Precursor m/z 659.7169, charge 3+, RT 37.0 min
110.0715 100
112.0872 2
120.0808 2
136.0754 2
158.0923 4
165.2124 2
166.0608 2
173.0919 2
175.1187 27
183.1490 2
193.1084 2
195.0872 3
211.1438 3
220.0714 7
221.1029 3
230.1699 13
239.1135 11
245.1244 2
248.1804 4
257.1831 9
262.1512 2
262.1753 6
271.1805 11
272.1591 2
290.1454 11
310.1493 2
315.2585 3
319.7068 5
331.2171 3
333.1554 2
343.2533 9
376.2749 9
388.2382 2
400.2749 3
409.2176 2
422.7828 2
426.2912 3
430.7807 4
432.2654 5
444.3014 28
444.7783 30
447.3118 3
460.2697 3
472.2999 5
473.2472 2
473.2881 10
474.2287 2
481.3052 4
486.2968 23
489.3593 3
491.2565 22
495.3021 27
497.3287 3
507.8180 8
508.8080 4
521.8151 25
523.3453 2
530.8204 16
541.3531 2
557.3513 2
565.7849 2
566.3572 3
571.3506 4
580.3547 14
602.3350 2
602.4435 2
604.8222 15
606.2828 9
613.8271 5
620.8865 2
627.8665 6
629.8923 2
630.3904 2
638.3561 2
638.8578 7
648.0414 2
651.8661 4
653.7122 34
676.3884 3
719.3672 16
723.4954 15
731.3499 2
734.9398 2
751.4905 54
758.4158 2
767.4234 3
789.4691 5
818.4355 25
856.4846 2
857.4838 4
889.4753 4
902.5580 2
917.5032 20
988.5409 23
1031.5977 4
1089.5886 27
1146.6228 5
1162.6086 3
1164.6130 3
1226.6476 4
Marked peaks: 175.1187 y1 +R; 262.1512 y2 +S; 491.2565 y4 +QT; 606.2828 y5 +D; 719.3672 y6 +L; 818.4355 y7 +V; 917.5032 y8 +V; 988.5409 y9 +A; 1089.5886 y10 +T; 1226.6476 y11 +H; 613.8271 y11++; 767.4234 y14++ +PPI; 343.2533 b1 +[+229.1629]-I; 444.3014 b2 +T; 541.3531 b3 +P; 751.4905 b5 +PI; 444.7783 b6++ +H; 495.3021 b7++ +T; 530.8204 b8++ +A; 580.3547 b9++ +V; 629.8923 b10++ +V; 158.0923 y1-NH3; 245.1244 y2-NH3; 473.2472 y4-H2O; 474.2287 y4-NH3; 604.8222 y11-H2O++; 758.4158 y14-H2O++; 426.2912 b2-H2O; 523.3453 b3-H2O; 486.2968 b7-H2O++; 521.8151 b8-H2O++; 571.3506 b9-H2O++; 620.8865 b10-H2O++; 734.9398 b12-H2O++; 315.2585 a1; 723.4954 a5; 653.7122 parent-H2O+++; 173.0919 TA internal; 183.1490 PI-CO internal; 211.1438 PI internal; 221.1029 HT-H2O internal; 239.1135 HT internal; 272.1591 TAV internal; 310.1493 HTA internal; 409.2176 HTAV internal; 110.0715 Imm-H; 112.0872 Imm-R-NH3; 230.1699 tag ion; 630.3904 b10++ M+1
Sequence: [+229.1629]-ITPPIHTAVVLDQTSR (prob. 0.99)
Modifications: a TMT 6/10/11-plex tag on the N-terminus | Formula: C85[13C]4H150N23[15N]O26 | Theoretical neutral mass: 1976.1258 Da | Error: +1.6 ppm | Matched intensity: 76% | Backbone bonds with an ion: 13 of 15 | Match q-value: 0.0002 | Species: Oceanidesulfovibrio marinus | Neutral mass: 1976.129 Da

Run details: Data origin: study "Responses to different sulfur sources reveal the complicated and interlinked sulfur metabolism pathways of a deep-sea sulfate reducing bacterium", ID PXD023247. This sample is of Oceanidesulfovibrio marinus origin. Experimental condition: run type: fraction series; strain: CS1; material: cells. Peptides were generated by digestion with trypsin. Instrument: Q Exactive Plus (fragmentation by HCD).